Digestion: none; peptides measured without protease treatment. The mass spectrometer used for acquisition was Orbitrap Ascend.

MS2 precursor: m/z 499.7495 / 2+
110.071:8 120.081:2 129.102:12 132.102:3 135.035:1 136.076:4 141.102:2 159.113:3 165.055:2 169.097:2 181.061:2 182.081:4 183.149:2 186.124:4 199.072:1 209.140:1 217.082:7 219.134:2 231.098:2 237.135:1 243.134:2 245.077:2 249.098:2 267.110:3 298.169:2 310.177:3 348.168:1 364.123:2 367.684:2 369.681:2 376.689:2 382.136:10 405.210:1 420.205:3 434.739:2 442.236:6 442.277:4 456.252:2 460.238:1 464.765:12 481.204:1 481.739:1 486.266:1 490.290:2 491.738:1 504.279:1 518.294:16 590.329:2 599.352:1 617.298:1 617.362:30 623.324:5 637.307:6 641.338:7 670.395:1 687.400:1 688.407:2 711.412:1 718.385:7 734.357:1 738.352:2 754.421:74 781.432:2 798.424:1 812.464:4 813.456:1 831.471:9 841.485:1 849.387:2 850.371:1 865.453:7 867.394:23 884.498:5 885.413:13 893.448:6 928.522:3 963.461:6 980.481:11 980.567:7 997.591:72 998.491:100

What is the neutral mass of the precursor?
997.484 Da, obtained as 2 × (m/z − 1.00728).

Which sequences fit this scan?
DEHVRTEL (near certain, 99%)

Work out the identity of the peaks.
y1 132.102 | y4 518.294 | y5 617.362 | y6 754.421 | y7²⁺ 442.236 | b2 245.077 | b3 382.136 | b4 481.204 | b5 637.307 | b6 738.352 | b6²⁺ 369.681 | b7 867.394 | y2-H2O 243.134 | y5-H2O 599.352 | y7-H2O 865.453 | b3-H2O 364.123 | b7-H2O 849.387 | b7-NH3 850.371 | a2 217.082 | p 998.491 | internal VRTE 486.266 | imm. H 110.071
Apparently also in the isolation window: APLQRSQSL/2 at m/z 500.28, with b2 169.097 | y2 219.134 | y5 590.329 | y6 718.385 | b7 781.432 | y7 831.471 | y8 928.522